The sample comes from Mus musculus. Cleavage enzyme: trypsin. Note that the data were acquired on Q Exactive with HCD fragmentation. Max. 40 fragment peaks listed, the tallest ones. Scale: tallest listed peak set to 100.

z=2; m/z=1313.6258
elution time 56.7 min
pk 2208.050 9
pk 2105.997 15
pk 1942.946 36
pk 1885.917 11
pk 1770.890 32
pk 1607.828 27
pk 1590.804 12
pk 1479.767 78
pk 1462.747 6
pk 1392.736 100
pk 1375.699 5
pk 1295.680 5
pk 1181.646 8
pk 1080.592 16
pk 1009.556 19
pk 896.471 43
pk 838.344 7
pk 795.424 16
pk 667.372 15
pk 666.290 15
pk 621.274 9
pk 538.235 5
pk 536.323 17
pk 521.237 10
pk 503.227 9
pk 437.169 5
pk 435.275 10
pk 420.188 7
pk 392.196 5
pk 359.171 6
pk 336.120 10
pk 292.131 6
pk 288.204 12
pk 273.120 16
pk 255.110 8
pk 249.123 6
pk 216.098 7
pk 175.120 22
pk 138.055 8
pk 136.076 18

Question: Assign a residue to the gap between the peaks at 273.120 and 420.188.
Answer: The spacing of 147.068 matches phenylalanine (F), whose residue mass is 147.068.

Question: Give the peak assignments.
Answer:
y1 +R 175.120
y2 +L 288.204
y3 +F 435.275
y4 +T 536.323
y6 +QM 795.424
y7 +T 896.471
y8 +I 1009.556
y9 +A 1080.592
y10 +T 1181.646
y11 +N 1295.680
y12 +P 1392.736
y13 +S 1479.767
y14 +Q 1607.828
y15 +Y 1770.890
y16 +D 1885.917
y17 +G 1942.946
y18 +Y 2105.997
b3 +GSQ 273.120
b4 +F 420.188
b5 +T 521.237
y12-NH3 1375.699
y13-NH3 1462.747
y14-NH3 1590.804
b3-H2O 255.110
b5-H2O 503.227
b6-H2O 666.290
b8-H2O 838.344
a4 392.196
internal SQ 216.098
internal FT 249.123
internal YQ 292.131
internal YGD 336.120
internal TYGD 437.169
immonium Y 136.076

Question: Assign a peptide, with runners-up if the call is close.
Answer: GSQFTYGDYQSPNTAITQMTFLR, probability 0.99

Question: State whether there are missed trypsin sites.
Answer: Count: 0.